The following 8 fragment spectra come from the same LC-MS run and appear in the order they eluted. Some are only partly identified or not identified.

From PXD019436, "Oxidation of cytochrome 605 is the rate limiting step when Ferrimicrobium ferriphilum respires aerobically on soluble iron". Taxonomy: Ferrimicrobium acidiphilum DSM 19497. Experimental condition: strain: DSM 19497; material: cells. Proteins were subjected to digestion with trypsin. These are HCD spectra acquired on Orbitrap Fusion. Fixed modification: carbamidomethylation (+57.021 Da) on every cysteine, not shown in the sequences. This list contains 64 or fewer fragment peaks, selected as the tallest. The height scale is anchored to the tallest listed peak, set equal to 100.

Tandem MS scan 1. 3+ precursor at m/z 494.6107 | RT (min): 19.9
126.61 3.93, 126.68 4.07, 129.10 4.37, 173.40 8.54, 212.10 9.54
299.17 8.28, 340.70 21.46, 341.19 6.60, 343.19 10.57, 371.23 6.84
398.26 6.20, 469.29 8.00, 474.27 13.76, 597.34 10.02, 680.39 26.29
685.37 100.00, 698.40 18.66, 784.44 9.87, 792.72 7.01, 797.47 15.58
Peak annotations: 685.37 y6; 680.39 b7-H2O; 340.70 b7-H2O 2+; 698.40 b7; 797.47 b8; 474.27 y4; 343.19 y6 2+; 597.34 b6; 784.44 y7; 212.10 internal PN; 299.17 b6 2+; 469.29 b5; 341.19 b7-NH3 2+; 398.26 b4
Call: RAVAAQTVPNPTTR - probable
Elemental formula: C62H108N22O20
Monoisotopic mass: 1480.8110 Da
Error: -0.5 ppm
Bonds covered: 6 of 13
Organism: Ferrimicrobium acidiphilum

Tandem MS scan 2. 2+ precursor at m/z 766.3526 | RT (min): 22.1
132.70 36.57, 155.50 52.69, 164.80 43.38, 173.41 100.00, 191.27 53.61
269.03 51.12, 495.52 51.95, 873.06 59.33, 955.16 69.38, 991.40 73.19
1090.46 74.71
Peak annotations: 1090.46 y11; 991.40 y10
Call: LGGDVVDESGADGGQR - uncertain

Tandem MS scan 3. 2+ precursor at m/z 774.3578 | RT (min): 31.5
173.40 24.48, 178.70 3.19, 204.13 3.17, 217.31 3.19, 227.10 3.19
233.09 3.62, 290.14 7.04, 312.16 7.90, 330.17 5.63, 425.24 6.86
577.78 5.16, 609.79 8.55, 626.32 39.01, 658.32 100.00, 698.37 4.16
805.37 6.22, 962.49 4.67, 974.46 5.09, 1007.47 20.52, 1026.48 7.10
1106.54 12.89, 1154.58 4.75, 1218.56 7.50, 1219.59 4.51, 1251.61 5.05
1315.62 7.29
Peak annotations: 658.32 y11 2+; 626.32 y11-CH4SO 2+; 609.79 y10 2+; 1218.56 y10; 1315.62 y11; 290.14 y2; 577.78 y10-CH4SO 2+; 974.46 y8; 1251.61 y11-CH4SO; 233.09 b2
Call: TMPPM[Oxidation]VEVELDDR - probable
Elemental formula: C64H106N16O24S2
Monoisotopic mass: 1546.7007 Da
Error: +0.2 ppm
Bonds covered: 4 of 12
Organism: Ferrimicrobium acidiphilum

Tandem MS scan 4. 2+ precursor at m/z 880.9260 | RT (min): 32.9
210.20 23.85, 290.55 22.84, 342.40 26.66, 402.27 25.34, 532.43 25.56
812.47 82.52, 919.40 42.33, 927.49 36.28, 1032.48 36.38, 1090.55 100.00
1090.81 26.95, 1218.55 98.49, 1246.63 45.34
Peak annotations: 1090.55 y9; 812.47 y7; 1246.63 y11; 927.49 y8
Call: EAADQGVYDPAQLDIR - probable
Elemental formula: C75H117N21O28
Monoisotopic mass: 1759.8377 Da
Error: -0.1 ppm
Bonds covered: 4 of 15
Organism: Ferrimicrobium acidiphilum

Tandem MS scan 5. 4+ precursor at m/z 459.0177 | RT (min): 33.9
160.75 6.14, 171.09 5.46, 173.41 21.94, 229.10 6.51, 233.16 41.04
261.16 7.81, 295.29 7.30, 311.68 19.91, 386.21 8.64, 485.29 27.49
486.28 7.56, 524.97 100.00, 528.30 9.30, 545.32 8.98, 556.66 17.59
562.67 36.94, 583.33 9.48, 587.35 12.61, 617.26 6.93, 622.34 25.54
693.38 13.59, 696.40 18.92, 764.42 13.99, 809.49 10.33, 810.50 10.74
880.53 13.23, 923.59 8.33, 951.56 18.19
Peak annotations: 524.97 y14 3+; 233.16 a2; 562.67 y15 3+; 485.29 y4; 622.34 y5; 311.68 y5 2+; 764.42 y7; 693.38 y6; 386.21 y3; 261.16 b2
Call: FLTLRPDLLAAHVNPR - probable
Elemental formula: C84H137N25O21
Monoisotopic mass: 1832.0421 Da
Error: -0.2 ppm
Bonds covered: 7 of 15
Organism: Ferrimicrobium acidiphilum

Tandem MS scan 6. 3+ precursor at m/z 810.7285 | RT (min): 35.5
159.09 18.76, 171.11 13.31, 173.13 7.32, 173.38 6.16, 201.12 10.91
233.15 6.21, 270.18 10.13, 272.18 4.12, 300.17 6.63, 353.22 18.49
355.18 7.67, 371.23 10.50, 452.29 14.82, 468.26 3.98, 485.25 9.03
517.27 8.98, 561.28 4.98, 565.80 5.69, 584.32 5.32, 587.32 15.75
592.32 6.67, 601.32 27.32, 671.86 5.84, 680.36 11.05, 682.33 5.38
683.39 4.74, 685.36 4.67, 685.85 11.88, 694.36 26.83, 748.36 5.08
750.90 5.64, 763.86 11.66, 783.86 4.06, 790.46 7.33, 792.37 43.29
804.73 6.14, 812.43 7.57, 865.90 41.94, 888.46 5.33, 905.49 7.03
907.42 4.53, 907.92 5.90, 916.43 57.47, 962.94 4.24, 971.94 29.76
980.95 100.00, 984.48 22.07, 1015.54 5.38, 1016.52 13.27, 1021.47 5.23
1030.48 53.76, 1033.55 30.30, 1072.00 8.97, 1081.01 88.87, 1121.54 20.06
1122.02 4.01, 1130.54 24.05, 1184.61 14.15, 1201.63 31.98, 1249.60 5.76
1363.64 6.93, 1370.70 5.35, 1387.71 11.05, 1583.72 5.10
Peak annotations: 980.95 y16 2+; 1081.01 y18 2+; 916.43 y15 2+; 1030.48 y17 2+; 792.37 y13 2+; 865.90 y14 2+; 971.94 y16-H2O 2+; 1130.54 y19 2+; 984.48 y8; 1121.54 y9; 353.22 b4-H2O; 452.29 b5-H2O; 171.11 b2; 763.86 y12 2+; 201.12 internal VT; 371.23 b4; 270.18 b3; 485.25 y3; 1072.00 y18-H2O 2+; 812.43 y6; 173.13 internal VT-CO; 1363.64 y11; 804.73 p-H2O 3+; 907.92 y15-NH3 2+; 1249.60 y10; 682.33 y11 2+; 584.32 y4; 1021.47 y17-H2O 2+; 1583.72 y13; 561.28 y9 2+; 683.39 y5; 907.42 y15-H2O 2+; 783.86 y13-NH3 2+; 1122.02 y19-NH3 2+
Call: GIVTVETFGYNQHGDEVVYFR - secure
Elemental formula: C111H160N28O34
Monoisotopic mass: 2429.1652 Da
Error: -0.6 ppm
Bonds covered: 16 of 20
Organism: Ferrimicrobium acidiphilum

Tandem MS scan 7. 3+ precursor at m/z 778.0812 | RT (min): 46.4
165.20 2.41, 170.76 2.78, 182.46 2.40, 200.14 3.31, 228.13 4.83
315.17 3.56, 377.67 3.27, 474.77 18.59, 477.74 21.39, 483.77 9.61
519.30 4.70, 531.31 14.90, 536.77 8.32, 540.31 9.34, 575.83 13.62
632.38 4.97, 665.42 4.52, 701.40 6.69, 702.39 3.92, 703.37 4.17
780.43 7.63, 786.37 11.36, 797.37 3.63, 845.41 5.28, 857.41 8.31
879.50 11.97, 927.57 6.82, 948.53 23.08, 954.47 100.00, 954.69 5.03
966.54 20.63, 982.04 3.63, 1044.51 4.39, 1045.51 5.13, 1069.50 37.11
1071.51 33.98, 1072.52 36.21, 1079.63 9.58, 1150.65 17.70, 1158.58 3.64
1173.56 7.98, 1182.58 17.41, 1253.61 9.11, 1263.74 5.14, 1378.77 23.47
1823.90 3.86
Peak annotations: 954.47 y8; 1069.50 y9; 1378.77 b14; 948.53 b10-H2O; 477.74 y8 2+; 966.54 b10; 474.77 b10-H2O 2+; 1150.65 b12; 1182.58 y10; 531.31 b11-H2O 2+; 575.83 b12 2+; 879.50 b9; 786.37 y6; 483.77 b10 2+; 1079.63 b11; 540.31 b11 2+; 1253.61 y11; 857.41 y7; 780.43 b8; 1263.74 b13; 632.38 b13 2+
Call: AGLRPGIDVSLALDPASTEFFR - probable
Elemental formula: C105H166N28O32
Monoisotopic mass: 2331.2223 Da
Error: -0.2 ppm
Bonds covered: 9 of 21
Organism: Ferrimicrobium acidiphilum

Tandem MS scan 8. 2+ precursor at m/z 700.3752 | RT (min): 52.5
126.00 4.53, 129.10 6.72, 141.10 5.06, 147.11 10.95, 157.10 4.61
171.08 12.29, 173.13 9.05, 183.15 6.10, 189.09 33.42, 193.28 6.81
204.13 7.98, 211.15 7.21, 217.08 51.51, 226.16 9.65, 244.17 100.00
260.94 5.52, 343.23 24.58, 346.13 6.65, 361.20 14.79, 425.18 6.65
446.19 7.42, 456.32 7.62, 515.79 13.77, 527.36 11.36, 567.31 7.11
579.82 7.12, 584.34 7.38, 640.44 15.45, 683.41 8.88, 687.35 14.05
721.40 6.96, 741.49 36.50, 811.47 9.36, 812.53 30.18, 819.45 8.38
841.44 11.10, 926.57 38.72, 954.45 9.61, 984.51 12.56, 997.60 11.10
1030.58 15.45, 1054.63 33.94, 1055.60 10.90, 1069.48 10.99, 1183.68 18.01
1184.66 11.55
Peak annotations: 244.17 y2; 217.08 b2; 926.57 y9; 741.49 y7; 1054.63 y11; 189.09 a2; 812.53 y8; 343.23 y3; 1183.68 y12; 640.44 y6; 527.36 y5; 997.60 y10; 147.11 y1; 226.16 y2-H2O; 456.32 y4; 129.10 y1-H2O; 346.13 b3
Call: SEEGANATLALVPK - secure
Elemental formula: C60H102N16O22
Monoisotopic mass: 1398.7355 Da
Error: +0.3 ppm
Bonds covered: 12 of 13
Organism: Ferrimicrobium acidiphilum